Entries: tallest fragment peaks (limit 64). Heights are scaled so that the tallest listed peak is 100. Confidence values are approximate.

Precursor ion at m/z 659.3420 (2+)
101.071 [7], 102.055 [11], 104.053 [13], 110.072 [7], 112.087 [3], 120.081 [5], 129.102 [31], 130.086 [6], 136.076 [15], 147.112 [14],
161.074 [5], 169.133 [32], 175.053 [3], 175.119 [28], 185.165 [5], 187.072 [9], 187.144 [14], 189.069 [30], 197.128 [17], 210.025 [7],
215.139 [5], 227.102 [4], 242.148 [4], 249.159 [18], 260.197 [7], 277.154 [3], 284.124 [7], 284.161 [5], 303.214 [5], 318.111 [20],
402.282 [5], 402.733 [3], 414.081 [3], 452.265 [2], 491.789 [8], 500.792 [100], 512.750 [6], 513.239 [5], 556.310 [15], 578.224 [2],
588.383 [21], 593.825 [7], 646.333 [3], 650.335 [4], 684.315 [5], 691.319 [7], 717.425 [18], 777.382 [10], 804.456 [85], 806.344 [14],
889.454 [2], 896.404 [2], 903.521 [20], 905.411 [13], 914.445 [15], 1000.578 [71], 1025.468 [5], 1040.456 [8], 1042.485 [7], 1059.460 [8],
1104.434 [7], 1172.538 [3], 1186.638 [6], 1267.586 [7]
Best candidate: MGEPVSESVVKR
ID confidence: 99%
Modifications: none | Chemical formula: C55H96N16O19S | Mass error: -4.8 ppm | Intensity explained: 66% | Backbone bonds with an ion: 10 of 11 | From protein: Zinc finger transcription factor Trps1 (TRPS1, Q9UHF7) | Location: 756-767 | Observed mass: 1316.669 Da | Stretches of unproven order: S8-V9
What each peak is: 175.119 y(1); 303.214 y(2); 402.282 y(3); 588.383 y(5); 717.425 y(6); 804.456 y(7); 402.733 y(7)^2; 903.521 y(8); 452.265 y(8)^2; 1000.578 y(9); 500.792 y(9)^2; 1186.638 y(11); 593.825 y(11)^2; 189.069 b(2); 318.111 b(3); 491.789 y(9)-18^2; 556.310 y(10)-18^2; 161.074 a(2); 650.335 prec-18^2; 169.133 internal PV-28; 187.072 internal GE; 197.128 internal PV; 227.102 internal EP; 284.124 internal GEP; 284.161 internal PVS; 102.055 E immonium; 104.053 M immonium; 112.087 R-17 immonium

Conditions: Sampled organism(s): Homo sapiens. Sample conditions: material: cell line; strain: PEO4. The protease used was trypsin. Ion dissociation was performed by HCD.